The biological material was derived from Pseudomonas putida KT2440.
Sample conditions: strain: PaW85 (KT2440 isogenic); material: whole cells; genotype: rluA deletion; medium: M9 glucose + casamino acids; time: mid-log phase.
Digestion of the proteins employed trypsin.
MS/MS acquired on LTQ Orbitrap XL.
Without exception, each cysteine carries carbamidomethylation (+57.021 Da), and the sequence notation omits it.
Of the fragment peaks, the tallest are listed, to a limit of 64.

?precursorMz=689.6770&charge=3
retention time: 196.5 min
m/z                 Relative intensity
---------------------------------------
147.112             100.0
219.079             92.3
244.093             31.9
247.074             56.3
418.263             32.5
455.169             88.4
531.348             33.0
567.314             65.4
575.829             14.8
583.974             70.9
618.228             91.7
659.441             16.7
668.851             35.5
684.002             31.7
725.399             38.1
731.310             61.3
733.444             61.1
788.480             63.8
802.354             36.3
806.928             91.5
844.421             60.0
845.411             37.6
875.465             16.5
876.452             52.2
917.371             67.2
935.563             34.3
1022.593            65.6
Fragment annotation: y1 +K (147.112) | y4 +TGI (418.263) | y5 +L (531.348) | y6 +K (659.441) | y7 +E (788.480) | y8 +F (935.563) | y9 +S (1022.593) | y10^2 +Q (575.829) | y12^2 +AD (668.851) | y13^2 +I (725.399) | y14^2 +Y (806.928) | y15^2 +H (875.465) | y15^3 (583.974) | b2 +DM (247.074) | b4 +AH (455.169) | b5 +Y (618.228) | b6 +I (731.310) | b7 +A (802.354) | b8 +D (917.371) | y10-NH3^2 (567.314) | a2 (219.079) | precursor-NH3^3 (684.002) | int. DQ (244.093)
Sequence: DMAHYIADQSFEKLTGIK, firm, 99%
Theoretical neutral mass: 2066.0143 Da
Precursor mass error: -2.5 ppm
Share of listed intensity explained: 85%
Bonds covered: 14 of 17
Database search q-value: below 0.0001
Protein's organism: Pseudomonas putida